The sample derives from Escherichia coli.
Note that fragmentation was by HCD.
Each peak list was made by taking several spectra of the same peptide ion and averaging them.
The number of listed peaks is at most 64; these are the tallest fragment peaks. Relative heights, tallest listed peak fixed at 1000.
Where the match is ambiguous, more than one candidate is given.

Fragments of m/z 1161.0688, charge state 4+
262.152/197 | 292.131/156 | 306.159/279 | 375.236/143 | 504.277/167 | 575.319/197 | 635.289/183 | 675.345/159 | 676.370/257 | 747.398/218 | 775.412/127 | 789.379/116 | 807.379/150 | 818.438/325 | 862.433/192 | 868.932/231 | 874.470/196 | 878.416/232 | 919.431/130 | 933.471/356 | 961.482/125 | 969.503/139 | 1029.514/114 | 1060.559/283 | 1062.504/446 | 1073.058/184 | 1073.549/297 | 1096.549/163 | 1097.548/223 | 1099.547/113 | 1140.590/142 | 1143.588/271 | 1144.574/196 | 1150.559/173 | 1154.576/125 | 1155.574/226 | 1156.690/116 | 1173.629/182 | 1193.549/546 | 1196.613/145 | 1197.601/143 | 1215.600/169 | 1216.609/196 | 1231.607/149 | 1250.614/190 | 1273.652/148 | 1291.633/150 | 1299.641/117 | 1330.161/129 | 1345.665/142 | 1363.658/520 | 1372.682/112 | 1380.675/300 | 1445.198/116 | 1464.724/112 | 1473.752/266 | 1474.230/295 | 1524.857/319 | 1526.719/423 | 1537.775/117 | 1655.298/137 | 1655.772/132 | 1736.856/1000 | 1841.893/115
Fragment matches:
m/z 262.152: y2
m/z 375.236: y3
m/z 504.277: y4
m/z 575.319: y5
m/z 676.370: y6
m/z 747.398: y7
m/z 818.438: y8
m/z 868.932: y16(2+)
m/z 933.471: y9
m/z 1062.504: y10
m/z 1193.549: y11
m/z 1363.658: y13
m/z 1526.719: y14
m/z 1736.856: y16
Assignment: TEEGMRANIRVAVQYIEAWISGNGC(cam)VPIYGLMEDAATAEISR [90%]
Chemical formula: C200H318N56O65S3
Intensity explained: 37%
Taxon: Escherichia coli
Order not shown by the fragments: T1-V26, P27-I28, G30-L31, S41-R42